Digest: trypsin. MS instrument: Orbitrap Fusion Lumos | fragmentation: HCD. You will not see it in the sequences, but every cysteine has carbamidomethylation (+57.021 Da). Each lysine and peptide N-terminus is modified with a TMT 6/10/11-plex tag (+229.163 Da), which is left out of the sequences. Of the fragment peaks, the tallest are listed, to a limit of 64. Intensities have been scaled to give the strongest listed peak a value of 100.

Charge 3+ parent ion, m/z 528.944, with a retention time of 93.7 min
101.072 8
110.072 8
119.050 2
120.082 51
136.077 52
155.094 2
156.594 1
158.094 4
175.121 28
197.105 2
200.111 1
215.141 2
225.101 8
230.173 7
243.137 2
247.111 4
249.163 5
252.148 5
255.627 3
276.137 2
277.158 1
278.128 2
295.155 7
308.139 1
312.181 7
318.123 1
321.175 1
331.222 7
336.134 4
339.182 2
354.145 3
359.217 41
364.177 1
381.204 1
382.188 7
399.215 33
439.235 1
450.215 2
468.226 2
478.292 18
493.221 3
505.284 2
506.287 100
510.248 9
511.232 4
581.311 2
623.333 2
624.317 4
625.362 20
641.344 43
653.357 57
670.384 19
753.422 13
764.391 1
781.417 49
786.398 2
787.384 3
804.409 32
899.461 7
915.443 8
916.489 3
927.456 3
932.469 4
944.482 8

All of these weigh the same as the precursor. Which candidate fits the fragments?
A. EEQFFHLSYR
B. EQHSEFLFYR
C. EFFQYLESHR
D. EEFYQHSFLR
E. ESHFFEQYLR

C, EFFQYLESHR. Totals of matched b and y ions: 3 for A, 3 for B, 14 for C, 2 for D and 2 for E.

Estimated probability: 99%
Annotated peaks: 175.121: y(1) | 312.181: y(2) | 156.594: y(2)^2 | 399.215: y(3) | 200.111: y(3)^2 | 641.344: y(5) | 321.175: y(5)^2 | 804.409: y(6) | 932.469: y(7) | 359.217: b(1) | 506.287: b(2) | 653.357: b(3) | 781.417: b(4) | 944.482: b(5) | 158.094: y(1)-NH3 | 295.155: y(2)-NH3 | 381.204: y(3)-H2O | 382.188: y(3)-NH3 | 510.248: y(4)-H2O | 511.232: y(4)-NH3 | 255.627: y(4)-H2O^2 | 623.333: y(5)-H2O | 624.317: y(5)-NH3 | 786.398: y(6)-H2O | 787.384: y(6)-NH3 | 915.443: y(7)-NH3 | 764.391: b(4)-NH3 | 927.456: b(5)-NH3 | 331.222: a(1) | 478.292: a(2) | 625.362: a(3) | 753.422: a(4) | 916.489: a(5) | 197.105: int. SH-CO | 215.141: int. LE-CO | 225.101: int. SH | 243.137: int. LE | 249.163: int. YL-CO | 276.137: int. FQ | 277.158: int. YL | 336.134: int. ESH-H2O | 354.145: int. ESH | 101.072: imm(Q) | 110.072: imm(H) | 120.082: imm(F) | 136.077: imm(Y) | 230.173: intact tag